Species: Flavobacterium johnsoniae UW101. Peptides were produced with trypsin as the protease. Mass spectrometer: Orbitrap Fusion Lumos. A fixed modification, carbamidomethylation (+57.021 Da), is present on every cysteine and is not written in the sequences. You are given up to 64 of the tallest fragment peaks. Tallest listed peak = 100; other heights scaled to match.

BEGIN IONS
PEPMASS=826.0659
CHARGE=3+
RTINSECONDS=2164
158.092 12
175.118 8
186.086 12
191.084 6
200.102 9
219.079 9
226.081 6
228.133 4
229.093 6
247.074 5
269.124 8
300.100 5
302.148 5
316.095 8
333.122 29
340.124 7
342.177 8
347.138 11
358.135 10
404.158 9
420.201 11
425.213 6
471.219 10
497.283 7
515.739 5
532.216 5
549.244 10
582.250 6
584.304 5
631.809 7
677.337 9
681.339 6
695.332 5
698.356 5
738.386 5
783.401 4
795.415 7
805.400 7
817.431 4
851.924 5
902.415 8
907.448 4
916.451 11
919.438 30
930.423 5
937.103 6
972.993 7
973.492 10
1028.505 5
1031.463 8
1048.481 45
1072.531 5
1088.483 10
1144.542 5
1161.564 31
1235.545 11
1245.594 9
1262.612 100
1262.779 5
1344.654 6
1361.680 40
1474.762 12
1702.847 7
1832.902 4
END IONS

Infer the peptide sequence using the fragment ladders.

The uncharged mass of the precursor at m/z 826.0659 (3+) is 2475.176 Da.

For the y series, read from the C-terminus and start from water plus a proton (19.018):
y1 175.118: +156.100 = R
y3 420.201: +245.083 = maybe M + N; order not shown
y4 549.244: +129.043 = E
y5 677.337: +128.093 = K
y6 805.400: +128.063 = Q
y7 919.438: +114.038 = N
y8 1048.481: +129.043 = E
y9 1161.564: +113.083 = L/I
y10 1262.612: +101.048 = T
y11 1361.680: +99.068 = V
y12 1474.762: +113.082 = L/I
y14 1702.847: +228.085 = maybe M + P, or N + N; order not shown
Gap from the last y ion to MH+: 773.34 = a gap that this step does not resolve

b series | from N-terminus | start H+ (1.007):
b2 186.086: +185.079 = maybe A + N, or G + Q; order not shown
b3 333.122: +147.036 = M(+15.99)
b4 404.158: +71.036 = A
b5 532.216: +128.058 = Q

From b 532.216, y 1702.847 and the neutral mass: 242.13 = maybe E + L/I, or K + N; order not shown

The steps fix [185.079]M[Oxidation]AQ[242.13][228.085]LVTLENQKE[245.083]R, where a mass stands for residues that they leave open. Mass does not tell L from I, so L stands for either.

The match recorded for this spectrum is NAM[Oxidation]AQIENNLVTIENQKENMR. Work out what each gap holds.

NA weighs 185.080, for the gap of 185.079.
IE weighs 242.127, for the gap of 242.13.
NN weighs 228.086, for the gap of 228.085.
NM weighs 245.083, for the gap of 245.083.
Calculated mass 2475.185 Da; observed 2475.176 Da.

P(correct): 99%
Identified fragments:
mz,ion
158.092,a2
175.118,y1
186.086,b2
191.084,internal AM[Oxidation]-CO
200.102,internal AQ
219.079,internal AM[Oxidation]
228.133,internal NL
229.093,internal NN
269.124,b3-CH4SO
316.095,b3-NH3
333.122,b3
340.124,internal ENN-H2O
342.177,internal NNL
347.138,internal M[Oxidation]AQ
358.135,internal ENN
404.158,b4
420.201,y3
471.219,internal IENN
515.739,y8-H2O++
532.216,b5
549.244,y4
631.809,y10++
677.337,y5
681.339,y11++
805.400,y6
851.924,y14++
902.415,y7-NH3
907.448,y15-H2O++
916.451,y15++
919.438,y7
972.993,y16++
973.492,y16++ isotope
1028.505,y17-NH3++
1031.463,y8-NH3
1048.481,y8
1072.531,y18++
1144.542,y9-NH3
1161.564,y9
1245.594,y10-NH3
1262.612,y10
1344.654,y11-NH3
1361.680,y11
1474.762,y12
1702.847,y14